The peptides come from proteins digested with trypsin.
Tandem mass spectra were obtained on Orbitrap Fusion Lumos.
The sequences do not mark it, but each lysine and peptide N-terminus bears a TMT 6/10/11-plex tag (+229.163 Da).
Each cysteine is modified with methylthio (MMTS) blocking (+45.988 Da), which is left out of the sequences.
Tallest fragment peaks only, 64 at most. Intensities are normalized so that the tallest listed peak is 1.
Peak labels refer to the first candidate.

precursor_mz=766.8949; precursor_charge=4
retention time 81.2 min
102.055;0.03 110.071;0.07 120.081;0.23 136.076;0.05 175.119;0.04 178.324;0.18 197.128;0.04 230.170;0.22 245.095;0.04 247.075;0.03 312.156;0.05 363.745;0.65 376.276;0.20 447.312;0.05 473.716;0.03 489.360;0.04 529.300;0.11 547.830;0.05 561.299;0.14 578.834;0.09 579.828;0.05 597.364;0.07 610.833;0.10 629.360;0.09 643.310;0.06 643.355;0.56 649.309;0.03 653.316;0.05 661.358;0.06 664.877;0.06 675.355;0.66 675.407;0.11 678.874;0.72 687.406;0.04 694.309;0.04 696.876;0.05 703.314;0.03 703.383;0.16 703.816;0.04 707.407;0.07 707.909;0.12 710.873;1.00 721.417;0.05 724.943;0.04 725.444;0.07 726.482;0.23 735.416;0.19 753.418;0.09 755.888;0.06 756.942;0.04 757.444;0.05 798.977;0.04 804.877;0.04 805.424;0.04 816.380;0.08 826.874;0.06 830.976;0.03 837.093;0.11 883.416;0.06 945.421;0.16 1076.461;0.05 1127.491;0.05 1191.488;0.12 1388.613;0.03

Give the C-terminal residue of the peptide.
Residue: lysine (K).

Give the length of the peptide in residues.
Peptide length = 22 residues.

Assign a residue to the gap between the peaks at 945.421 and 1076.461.
That is a gap of 131.040, so it matches methionine (M) (residue mass 131.040).

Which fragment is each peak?
imm(E) at 102.055, imm(F) at 120.081, imm(Y) at 136.076, intact tag at 230.170, y4++ at 363.745, y1 at 376.276, y8-CH4SO++ at 547.830, y8++ at 579.828, y9-CH4SO++ at 597.364, y9++ at 629.360, b3 at 653.316, y11-CH4SO++ at 675.407, y11++ at 707.407, y11++ 13C at 707.909, y12-CH4SO++ at 724.943, y12-CH4SO++ 13C at 725.444, y4 at 726.482, y12++ at 756.942, y12++ 13C at 757.444, b4 at 816.380, b5 at 945.421, b6 at 1076.461, b7-CH4SO at 1127.491, b7 at 1191.488

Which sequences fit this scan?
FM[Oxidation]EYEMDLTFVGVVGM[Oxidation]LDPPRK
Estimated probability: 99%
Lower-ranked matches: nothing close

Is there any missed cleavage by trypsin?
1 missed, following R21.